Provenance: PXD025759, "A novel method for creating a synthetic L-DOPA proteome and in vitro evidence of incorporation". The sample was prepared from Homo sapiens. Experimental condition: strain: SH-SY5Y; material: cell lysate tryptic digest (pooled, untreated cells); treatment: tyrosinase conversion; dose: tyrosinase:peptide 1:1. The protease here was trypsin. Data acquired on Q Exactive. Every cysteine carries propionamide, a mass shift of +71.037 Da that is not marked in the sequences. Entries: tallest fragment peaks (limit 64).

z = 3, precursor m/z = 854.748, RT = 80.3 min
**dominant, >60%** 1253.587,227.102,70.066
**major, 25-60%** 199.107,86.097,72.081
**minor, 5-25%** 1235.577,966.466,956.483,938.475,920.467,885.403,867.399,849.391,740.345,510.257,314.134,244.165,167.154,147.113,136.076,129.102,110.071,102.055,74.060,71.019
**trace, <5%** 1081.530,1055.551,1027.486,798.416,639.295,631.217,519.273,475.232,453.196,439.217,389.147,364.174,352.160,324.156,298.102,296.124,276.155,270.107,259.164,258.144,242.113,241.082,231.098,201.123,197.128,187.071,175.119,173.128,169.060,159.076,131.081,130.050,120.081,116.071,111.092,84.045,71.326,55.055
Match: GTTM(ox)IIDHVVPEPESSLTEAYEK - probable
Modifications: oxidation on M4
Calculated mass: 2561.2207 Da
Matched intensity: 83%
Bond coverage: 10 of 22
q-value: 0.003
Protein: Dihydropyrimidinase-related protein 3 (DPYSL3, Q14195)
Residues: 100-122
Neutral mass: 2561.222 Da
Termini: one end was not made by the enzyme
Marked peaks:
147.113: y1
74.060: y1++
276.155: y2
439.217: y3
510.257: y4
639.295: y5
740.345: y6
1027.486: y9
1253.587: y11
159.076: b2
885.403: b8
129.102: y1-H2O
258.144: y2-H2O
1235.577: y11-H2O
242.113: b3-H2O
389.147: b4-H2O
867.399: b8-H2O
966.466: b9-H2O
131.081: a2
173.128: internal SL-CO
197.128: internal VP
199.107: internal PE-CO
201.123: internal SL
227.102: internal PE
231.098: internal TE
296.124: internal PES-H2O
314.134: internal PES
324.156: internal PEP
352.160: internal DHV
453.196: internal PEPE
70.066: P immonium
72.081: V immonium
84.045: E-H2O immonium
86.097: L/I immonium
102.055: E immonium
110.071: H immonium
136.076: Y immonium